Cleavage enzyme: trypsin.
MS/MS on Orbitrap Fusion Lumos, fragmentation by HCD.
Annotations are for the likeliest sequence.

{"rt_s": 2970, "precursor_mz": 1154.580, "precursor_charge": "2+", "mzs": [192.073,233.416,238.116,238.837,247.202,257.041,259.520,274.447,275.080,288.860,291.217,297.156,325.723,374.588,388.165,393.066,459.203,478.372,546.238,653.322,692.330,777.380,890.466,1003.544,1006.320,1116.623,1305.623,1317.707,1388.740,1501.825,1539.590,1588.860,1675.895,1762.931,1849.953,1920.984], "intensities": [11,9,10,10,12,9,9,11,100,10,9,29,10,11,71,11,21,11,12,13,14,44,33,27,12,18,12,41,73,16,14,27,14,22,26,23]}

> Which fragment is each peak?
y6 (777.380), y7 (890.466), y8 (1003.544), y9 (1116.623), y11 (1317.707), y12 (1388.740), y13 (1501.825), y14 (1588.860), y15 (1675.895), y16 (1762.931), y17 (1849.953), y18 (1920.984), b2 (275.080), b3 (388.165), b4 (459.203), b5 (546.238), b13 (1305.623)

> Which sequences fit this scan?
NC(cam)IASSSSIASNLLLC(cam)DELLK
Conf.: 0.99

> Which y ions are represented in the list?
y6, y7, y8, y9, y11, y12, y13, y14, y15, y16, y17 and y18.

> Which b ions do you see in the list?
b2, b3, b4, b5 and b13.